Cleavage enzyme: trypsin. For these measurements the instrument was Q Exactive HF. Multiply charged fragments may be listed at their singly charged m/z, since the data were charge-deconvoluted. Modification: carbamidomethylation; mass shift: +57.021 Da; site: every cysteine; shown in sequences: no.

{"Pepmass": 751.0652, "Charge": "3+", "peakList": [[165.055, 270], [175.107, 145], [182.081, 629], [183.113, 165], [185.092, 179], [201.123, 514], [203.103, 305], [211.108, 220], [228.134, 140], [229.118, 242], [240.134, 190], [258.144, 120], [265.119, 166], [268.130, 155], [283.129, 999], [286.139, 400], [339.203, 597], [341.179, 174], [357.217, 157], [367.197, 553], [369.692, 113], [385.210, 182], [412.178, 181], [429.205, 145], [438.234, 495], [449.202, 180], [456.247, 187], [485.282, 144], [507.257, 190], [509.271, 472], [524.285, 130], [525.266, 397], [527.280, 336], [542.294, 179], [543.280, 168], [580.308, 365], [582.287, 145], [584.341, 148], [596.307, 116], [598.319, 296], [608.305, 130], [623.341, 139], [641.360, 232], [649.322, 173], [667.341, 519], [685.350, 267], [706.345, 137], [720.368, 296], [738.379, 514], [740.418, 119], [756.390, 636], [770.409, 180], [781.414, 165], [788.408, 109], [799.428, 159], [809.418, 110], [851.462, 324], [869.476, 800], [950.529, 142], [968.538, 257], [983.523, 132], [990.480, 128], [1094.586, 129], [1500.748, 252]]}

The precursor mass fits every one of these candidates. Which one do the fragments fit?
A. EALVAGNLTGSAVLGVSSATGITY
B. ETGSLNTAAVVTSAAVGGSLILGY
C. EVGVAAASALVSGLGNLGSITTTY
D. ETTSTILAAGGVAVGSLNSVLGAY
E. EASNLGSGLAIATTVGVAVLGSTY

Option: C; peptide: EVGVAAASALVSGLGNLGSITTTY.

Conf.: 90%
Not ruled out: EVGVAAASALVSGLGNLGISTTTY (prob. 10%)
Peak annotations under the best match:
y1 +Y	182.081
y2 +T	283.129
b2 +EV	229.118
b3 +G	286.139
b4 +V	385.210
b5 +A	456.247
b6 +A	527.280
b7 +A	598.319
b8 +S	685.350
b9 +A	756.390
b10 +L	869.476
b11 +V	968.538
y2-H2O	265.119
b2-H2O	211.108
b3-H2O	268.130
b4-H2O	367.197
b5-H2O	438.234
b6-H2O	509.271
b7-H2O	580.308
b8-H2O	667.341
b9-H2O	738.379
b10-H2O	851.462
b11-H2O	950.529
b13-H2O	1094.586
a2	201.123
a3	258.144
internal-TT-CO	175.107
internal-TT-H2O	185.092
internal-TT	203.103
internal-NL	228.134